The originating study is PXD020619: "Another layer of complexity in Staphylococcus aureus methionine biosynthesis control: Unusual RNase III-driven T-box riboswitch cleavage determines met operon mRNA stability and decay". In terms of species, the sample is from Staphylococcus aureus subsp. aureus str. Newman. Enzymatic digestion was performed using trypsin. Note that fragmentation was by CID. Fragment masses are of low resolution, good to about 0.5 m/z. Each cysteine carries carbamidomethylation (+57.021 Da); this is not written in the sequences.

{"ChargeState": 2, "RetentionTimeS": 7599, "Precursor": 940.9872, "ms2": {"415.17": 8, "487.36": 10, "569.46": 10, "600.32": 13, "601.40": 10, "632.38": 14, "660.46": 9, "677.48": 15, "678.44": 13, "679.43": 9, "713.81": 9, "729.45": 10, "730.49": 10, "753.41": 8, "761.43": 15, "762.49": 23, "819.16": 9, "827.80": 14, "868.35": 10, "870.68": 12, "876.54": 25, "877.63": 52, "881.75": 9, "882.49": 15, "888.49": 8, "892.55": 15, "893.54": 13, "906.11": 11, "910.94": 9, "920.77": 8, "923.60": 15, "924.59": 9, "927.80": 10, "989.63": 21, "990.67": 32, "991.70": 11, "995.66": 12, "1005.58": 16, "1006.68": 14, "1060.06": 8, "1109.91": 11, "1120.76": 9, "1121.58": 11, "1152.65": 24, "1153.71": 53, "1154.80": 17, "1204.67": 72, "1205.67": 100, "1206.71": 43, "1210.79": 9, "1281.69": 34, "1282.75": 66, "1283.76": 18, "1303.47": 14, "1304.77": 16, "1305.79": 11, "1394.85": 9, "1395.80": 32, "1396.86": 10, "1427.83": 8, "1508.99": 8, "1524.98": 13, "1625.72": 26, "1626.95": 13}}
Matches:
1. AGKTEIEYLDEMIAGIK (prob. 0.99)
PTMs: none; Chemical formula: C83H137N19O28S; Monoisotopic mass: 1879.9601 Da; Precursor mass error: -0.1 ppm; Explained intensity: 20%; Measured neutral mass: 1879.960 Da
Peak annotations: [(632.38, "y6"), (761.43, "y7"), (876.54, "y8"), (989.63, "y9"), (1152.65, "y10"), (1281.69, "y11"), (1394.85, "y12"), (762.49, "y13++"), (487.36, "b5"), (600.32, "b6"), (729.45, "b7"), (892.55, "b8"), (1005.58, "b9")]